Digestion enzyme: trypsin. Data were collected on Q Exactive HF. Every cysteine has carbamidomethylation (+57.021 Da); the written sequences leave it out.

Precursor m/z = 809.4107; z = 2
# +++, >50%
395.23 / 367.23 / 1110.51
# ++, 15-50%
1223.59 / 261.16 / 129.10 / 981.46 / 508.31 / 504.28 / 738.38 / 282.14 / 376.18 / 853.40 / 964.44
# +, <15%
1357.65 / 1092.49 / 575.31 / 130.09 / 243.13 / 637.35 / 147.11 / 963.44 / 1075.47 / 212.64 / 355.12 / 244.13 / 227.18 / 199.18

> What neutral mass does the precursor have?
It is 1616.807 Da, since (m/z − 1.00728) × 2 gives that value.

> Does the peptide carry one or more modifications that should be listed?
Yes; cyclisation to pyroglutamate on the N-terminus.

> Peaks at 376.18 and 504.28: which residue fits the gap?
Observed difference: 128.10. Matching residue: lysine (K). Residue mass: 128.09.

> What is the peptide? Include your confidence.
(pyro)-QVALLEQDYAKDNK (confidence 0.99)

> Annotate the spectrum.
| m/z | ion |
|---|---|
| 129.10 | y1-H2O |
| 130.09 | y1-NH3 |
| 147.11 | y1 |
| 199.18 | int(LL-CO) |
| 227.18 | int(LL) |
| 243.13 | int(LE) |
| 244.13 | y2-NH3 |
| 261.16 | y2 |
| 282.14 | b3 |
| 367.23 | a4 |
| 376.18 | y3 |
| 395.23 | b4 |
| 504.28 | y4 |
| 508.31 | b5 |
| 575.31 | y5 |
| 637.35 | b6 |
| 738.38 | y6 |
| 853.40 | y7 |
| 963.44 | y8-H2O |
| 964.44 | y8-NH3 |
| 981.46 | y8 |
| 1092.49 | y9-H2O |
| 1110.51 | y9 |
| 1223.59 | y10 |
| 1357.65 | b12 |

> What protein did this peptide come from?
Translation elongation factor Ts (tsf, A0ACD4B1G6, Microbacterium maritypicum), residues 238 to 251.

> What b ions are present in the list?
b3, b4, b5, b6 and b12.

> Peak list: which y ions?
y1, y2, y3, y4, y5, y6, y7, y8, y9 and y10.

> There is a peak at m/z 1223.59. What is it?
The peak at m/z 1223.59 is assigned to y10, which represents the last 10 residues (LEQDYAKDNK), charge 1+.